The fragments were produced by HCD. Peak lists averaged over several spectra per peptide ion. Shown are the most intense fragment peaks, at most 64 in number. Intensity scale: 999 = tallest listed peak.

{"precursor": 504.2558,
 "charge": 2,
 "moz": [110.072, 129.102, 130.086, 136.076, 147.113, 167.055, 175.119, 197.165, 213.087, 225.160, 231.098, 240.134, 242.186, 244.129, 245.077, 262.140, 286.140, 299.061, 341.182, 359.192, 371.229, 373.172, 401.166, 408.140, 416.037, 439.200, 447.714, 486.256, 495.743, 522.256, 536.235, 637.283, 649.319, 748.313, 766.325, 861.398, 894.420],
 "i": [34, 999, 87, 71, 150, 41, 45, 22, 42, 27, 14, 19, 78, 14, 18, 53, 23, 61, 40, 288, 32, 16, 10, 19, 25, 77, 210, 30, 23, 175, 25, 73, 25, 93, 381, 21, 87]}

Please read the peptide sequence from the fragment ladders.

The precursor sits at m/z 504.2558 with charge 2+, so the neutral mass is 1006.497 Da.

With water plus a proton (19.018) as the starting point, the y ladder from the C-terminus reads:
y1 147.113: +128.095 = K
y2 262.140: +115.027 = D
y3 359.192: +97.052 = P
y4 522.256: +163.064 = Y
y5 637.283: +115.027 = D
y6 766.325: +129.042 = E
y7 894.420: +128.095 = K
Delta mass, final y ion to intact peptide (MH+): 113.08 = L/I

The b ladder begins at 1.007 (a proton) and is read from the N-terminus:
b2 242.186: +241.179 = a gap that fits K + L/I (order open)
b3 371.229: +129.043 = E
b4 486.256: +115.027 = D
b5 649.319: +163.063 = Y
b7 861.398: +212.079 = a gap that fits D + P (order open)
(MH+ - H2O) less the final b ion: 128.10 = K

The peptide in the match is LKEDYPDK, at 1006.497 Da by calculation. Note that the steps do not separate L from I.

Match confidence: secure
Ion assignments: 129.102 y1-H2O | 766.325 y6 | 359.192 y3 | 447.714 y7++ | 522.256 y4 | 147.113 y1 | 748.313 y6-H2O | 894.420 y7 | 130.086 y1-NH3 | 242.186 b2 | 439.200 y7-NH3++ | 637.283 y5 | 136.076 Imm-Y | 262.140 y2 | 213.087 internal PD | 341.182 y3-H2O | 371.229 b3 | 486.256 b4 | 225.160 b2-NH3 | 649.319 b5 | 536.235 internal KEDY | 495.743 parent-NH3++ | 861.398 b7 | 408.140 internal EDY | 245.077 internal ED | 373.172 internal KED | 244.129 y2-H2O